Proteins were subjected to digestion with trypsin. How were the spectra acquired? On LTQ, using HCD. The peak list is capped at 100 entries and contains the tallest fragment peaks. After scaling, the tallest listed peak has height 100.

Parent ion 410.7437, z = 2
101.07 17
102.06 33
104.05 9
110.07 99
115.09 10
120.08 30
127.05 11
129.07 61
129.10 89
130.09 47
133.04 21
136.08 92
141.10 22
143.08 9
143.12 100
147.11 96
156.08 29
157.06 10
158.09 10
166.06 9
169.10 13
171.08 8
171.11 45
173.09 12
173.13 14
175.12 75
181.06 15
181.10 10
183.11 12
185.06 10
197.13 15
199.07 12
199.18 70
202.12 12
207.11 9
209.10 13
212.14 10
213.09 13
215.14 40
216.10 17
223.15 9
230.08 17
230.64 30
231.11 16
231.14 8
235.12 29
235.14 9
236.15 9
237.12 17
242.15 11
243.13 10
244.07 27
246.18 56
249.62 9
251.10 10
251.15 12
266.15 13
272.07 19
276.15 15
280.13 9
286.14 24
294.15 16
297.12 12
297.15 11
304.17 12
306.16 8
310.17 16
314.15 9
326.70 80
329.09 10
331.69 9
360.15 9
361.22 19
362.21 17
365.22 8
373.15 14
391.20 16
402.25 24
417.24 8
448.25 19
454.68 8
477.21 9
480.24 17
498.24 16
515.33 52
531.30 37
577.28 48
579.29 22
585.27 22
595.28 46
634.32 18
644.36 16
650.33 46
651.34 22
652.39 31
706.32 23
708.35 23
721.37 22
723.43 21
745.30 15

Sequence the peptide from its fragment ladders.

Precursor record: m/z 410.7437 | charge 2+ | neutral mass 819.473 Da.

In the y series, reading runs from the C-terminus and begins at water plus a proton (19.018):
y1 175.12: +156.10 = R
y3 402.25: +227.13 = a gap consistent with A + R, or L/I + N, or Q + V
y4 515.33: +113.08 = L/I
y5 652.39: +137.06 = H
y6 723.43: +71.04 = A
From the final y ion to the whole peptide (MH+): 97.05 = P

b-ion series, N-terminus onward, starting at 1.007 (a proton):
b2 169.10: +168.09 = a gap consistent with A + P
b3 306.16: +137.06 = H

Sequence with mass gaps: PAHL[227.13 Da]R. Mass does not tell L from I, so L stands for either.

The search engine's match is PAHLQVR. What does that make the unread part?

The gap of 227.13 is QV, calculated 227.127.
Calculated mass 819.472 Da; observed 819.473 Da.

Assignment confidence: 0.95
Fragment annotation:
| m/z | ion |
|---|---|
| 101.07 | Imm-Q |
| 110.07 | Imm-H |
| 141.10 | a2 |
| 158.09 | y1-17 |
| 169.10 | b2 |
| 175.12 | y1 |
| 306.16 | b3 |
| 326.70 | y5^2+ |
| 362.21 | y6^2+ |
| 402.25 | y3 |
| 515.33 | y4 |
| 652.39 | y5 |
| 723.43 | y6 |